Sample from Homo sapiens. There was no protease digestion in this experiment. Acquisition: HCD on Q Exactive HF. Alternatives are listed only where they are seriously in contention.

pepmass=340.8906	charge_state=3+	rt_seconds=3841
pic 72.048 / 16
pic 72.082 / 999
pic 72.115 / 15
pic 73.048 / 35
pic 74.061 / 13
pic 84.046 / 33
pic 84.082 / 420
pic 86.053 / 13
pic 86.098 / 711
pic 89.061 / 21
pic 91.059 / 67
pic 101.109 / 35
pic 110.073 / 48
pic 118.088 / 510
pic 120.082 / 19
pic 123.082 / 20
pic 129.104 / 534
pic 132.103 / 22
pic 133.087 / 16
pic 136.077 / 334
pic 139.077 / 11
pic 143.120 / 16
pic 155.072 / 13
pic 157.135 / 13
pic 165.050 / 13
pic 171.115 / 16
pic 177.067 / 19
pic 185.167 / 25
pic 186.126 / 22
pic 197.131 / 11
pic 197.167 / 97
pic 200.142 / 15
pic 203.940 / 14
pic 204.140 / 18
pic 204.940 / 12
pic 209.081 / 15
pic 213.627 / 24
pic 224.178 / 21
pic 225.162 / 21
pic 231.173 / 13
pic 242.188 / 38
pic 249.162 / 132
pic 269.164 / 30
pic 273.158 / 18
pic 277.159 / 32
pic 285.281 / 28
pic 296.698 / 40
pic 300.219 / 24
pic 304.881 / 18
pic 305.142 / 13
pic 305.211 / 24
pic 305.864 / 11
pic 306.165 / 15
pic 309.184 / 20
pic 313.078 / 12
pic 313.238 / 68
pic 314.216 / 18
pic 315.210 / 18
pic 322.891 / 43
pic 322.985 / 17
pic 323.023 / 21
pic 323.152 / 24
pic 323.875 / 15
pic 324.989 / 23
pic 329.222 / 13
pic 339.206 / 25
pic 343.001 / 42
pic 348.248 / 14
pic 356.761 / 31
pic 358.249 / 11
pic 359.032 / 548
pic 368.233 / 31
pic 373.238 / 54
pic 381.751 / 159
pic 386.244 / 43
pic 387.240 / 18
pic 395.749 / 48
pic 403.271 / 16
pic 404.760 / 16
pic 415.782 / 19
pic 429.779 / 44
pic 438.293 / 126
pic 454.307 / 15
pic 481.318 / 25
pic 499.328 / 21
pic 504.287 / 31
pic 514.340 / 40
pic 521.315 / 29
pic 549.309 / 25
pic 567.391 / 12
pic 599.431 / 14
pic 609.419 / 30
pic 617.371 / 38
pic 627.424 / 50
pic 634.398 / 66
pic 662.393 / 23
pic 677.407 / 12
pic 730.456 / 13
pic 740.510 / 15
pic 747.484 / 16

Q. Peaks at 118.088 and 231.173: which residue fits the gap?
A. Between the peaks lies a gap of 113.085, matching leucine or isoleucine (L/I), for which the residue mass is 113.084.

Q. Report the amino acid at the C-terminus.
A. V = valine.

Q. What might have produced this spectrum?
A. KLSGKLYLV, probability 99%

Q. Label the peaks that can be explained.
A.
- 72.082: imm(V)
- 86.098: imm(L/I)
- 118.088: y1
- 84.082: imm(K-NH3)
- 136.077: imm(Y)
- 249.162: b5-NH3++
- 627.424: b6
- 395.749: b7++
- 386.244: b4
- 514.340: b5
- 242.188: b2
- 101.109: a1
- 277.159: LY internal
- 368.233: b4-H2O
- 609.419: b6-H2O
- 305.211: b6-H2O++
- 186.126: GK internal
- 225.162: b2-NH3
- 224.178: b2-H2O
- 387.240: b4 iso1
- 314.216: b6++
- 273.158: SGK internal
- 599.431: a6
- 231.173: y2
- 329.222: b3
- 358.249: a4

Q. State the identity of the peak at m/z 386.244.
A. The peak at m/z 386.244 is the ion b4, which here means the first 4 residues (KLSG), charge 1+.

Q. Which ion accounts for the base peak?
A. That's imm(V) at m/z 72.082, in other words the immonium ion of valine.